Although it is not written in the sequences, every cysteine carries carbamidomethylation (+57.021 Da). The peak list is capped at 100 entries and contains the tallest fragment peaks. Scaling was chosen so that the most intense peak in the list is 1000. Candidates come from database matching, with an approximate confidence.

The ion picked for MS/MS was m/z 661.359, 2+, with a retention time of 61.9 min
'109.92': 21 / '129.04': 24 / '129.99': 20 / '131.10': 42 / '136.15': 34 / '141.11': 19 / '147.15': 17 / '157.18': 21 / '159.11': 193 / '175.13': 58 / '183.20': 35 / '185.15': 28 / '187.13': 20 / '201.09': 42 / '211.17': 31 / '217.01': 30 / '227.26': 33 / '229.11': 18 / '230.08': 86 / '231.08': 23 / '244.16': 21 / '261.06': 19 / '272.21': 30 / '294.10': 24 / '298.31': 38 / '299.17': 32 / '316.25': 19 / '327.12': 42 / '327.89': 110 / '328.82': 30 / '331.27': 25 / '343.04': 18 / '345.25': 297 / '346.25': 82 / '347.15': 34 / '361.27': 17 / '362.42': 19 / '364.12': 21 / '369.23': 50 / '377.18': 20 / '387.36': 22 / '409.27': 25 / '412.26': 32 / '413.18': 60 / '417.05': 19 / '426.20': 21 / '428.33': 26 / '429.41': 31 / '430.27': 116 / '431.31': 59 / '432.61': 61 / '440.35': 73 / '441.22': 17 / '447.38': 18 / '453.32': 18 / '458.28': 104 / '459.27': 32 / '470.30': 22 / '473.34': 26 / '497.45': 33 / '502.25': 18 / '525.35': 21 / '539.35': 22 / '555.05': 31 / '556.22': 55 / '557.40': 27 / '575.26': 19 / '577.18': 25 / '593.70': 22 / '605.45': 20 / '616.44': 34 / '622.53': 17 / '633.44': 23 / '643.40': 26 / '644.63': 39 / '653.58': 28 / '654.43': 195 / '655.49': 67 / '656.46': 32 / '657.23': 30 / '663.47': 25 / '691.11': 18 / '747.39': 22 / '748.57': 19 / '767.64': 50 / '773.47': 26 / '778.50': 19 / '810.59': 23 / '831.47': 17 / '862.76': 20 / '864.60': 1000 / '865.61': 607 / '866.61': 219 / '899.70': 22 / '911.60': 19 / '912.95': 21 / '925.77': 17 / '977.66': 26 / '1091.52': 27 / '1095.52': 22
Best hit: SAADIPLPPVADR - confident, 99%
Modifications: none | Formula: C58H96N16O19 | Calculated mass: 1320.7038 Da | Cleavages seen: 8 of 12 | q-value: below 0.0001 | Taxon: Toxoplasma gondii | Residues the ladder does not order: S1-A2, P6-L7, P9-V10, A11-D12
Peak labels: a(2) = 131.10; y(1)-H2O = 157.18; b(2) = 159.11; y(1) = 175.13; b(3) = 230.08; y(2)-H2O = 272.21; b(4)-H2O = 327.12; y(6)^2 = 327.89; b(4) = 345.25; y(3) = 361.27; a(5) = 430.27; b(5)-H2O = 440.35; b(5)-H2O+i = 441.22; b(5) = 458.28; b(5)+i = 459.27; y(5)-H2O = 539.35; y(5) = 557.40; y(6) = 654.43; y(6)+i = 655.49; b(8)-H2O = 747.39; y(8) = 864.60; y(8)+i = 865.61; y(9) = 977.66

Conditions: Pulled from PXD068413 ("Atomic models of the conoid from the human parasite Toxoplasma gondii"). The sample comes from Toxoplasma gondii. Isolated conoid preparation run on 12% Bis-Tris SDS-PAGE, lanes cut into three sections and pooled, in-gel trypsin digestion; 2 h gradient on C18 CSH nanocolumn, Orbitrap Eclipse OT-IT-HCD. Enzyme: trypsin. Measurements were performed with Orbitrap Eclipse as the instrument. Fragment tolerance: 0.5 m/z.